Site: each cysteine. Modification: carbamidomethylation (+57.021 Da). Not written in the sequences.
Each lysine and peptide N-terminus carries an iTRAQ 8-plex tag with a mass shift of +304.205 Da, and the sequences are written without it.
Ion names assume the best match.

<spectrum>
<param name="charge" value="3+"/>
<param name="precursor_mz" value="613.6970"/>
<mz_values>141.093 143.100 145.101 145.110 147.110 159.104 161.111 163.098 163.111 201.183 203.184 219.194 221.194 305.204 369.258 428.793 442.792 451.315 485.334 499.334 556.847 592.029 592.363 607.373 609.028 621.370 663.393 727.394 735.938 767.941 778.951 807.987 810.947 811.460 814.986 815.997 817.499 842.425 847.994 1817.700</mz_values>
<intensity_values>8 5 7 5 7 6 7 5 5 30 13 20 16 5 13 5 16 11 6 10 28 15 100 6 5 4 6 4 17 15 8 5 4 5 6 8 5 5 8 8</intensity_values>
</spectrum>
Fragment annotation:
592.36	parent-CH4SO+++
556.85	b4++
442.79	b2++
369.26	b1++
451.32	y1
499.33	b3++
663.39	y3-CH4SO
842.43	y4
621.37	b5++
727.39	y3
Putative IDs:
* KFIDEM[+15.9949]K: 99%
Modifications: oxidation on M6
Monoisotopic mass: 1838.0740 Da
Order not fixed by the main ion series: none

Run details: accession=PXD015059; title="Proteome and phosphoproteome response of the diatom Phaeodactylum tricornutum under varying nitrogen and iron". Taxonomy: Phaeodactylum tricornutum. Experimental condition: material: cells; fraction: fraction 3. The data come from LTQ Orbitrap Velos.